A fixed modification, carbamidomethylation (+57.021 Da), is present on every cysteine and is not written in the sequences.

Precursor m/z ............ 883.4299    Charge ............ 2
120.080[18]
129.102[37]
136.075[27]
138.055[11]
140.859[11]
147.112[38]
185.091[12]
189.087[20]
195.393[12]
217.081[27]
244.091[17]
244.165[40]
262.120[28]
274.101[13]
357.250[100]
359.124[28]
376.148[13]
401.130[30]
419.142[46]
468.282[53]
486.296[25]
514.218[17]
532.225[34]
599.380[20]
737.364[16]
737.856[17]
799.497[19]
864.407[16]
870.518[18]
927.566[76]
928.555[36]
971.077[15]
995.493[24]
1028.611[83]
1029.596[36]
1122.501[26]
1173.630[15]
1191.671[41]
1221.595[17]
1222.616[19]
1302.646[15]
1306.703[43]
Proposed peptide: SEGGEDYTGATVIEPLK
Conf.: 99%
Intensity explained: 56% | Bond coverage: 12 of 16 | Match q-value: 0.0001
What each peak is: 129.102 y1-H2O | 136.075 immonium Y | 147.112 y1 | 189.087 a2 | 217.081 b2 | 274.101 b3 | 357.250 y3 | 359.124 internal GGED | 468.282 y4-H2O | 486.296 y4 | 599.380 y5 | 799.497 y7 | 870.518 y8 | 927.566 y9 | 1028.611 y10 | 1173.630 y11-H2O | 1191.671 y11 | 1306.703 y12

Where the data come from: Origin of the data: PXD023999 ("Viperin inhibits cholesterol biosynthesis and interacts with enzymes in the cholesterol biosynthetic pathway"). The sample derives from Homo sapiens. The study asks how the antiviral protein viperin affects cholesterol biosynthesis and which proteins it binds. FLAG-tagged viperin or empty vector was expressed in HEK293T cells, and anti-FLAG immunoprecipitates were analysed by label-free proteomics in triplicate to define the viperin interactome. The sample: strain: HEK293T; material: cells; genotype: 3x-FLAG-viperin overexpression; treatment: anti-FLAG pull-down; extract: anti-FLAG immunoprecipitation. Proteins were digested with trypsin. The spectra come from Orbitrap Fusion, and fragmentation was by HCD.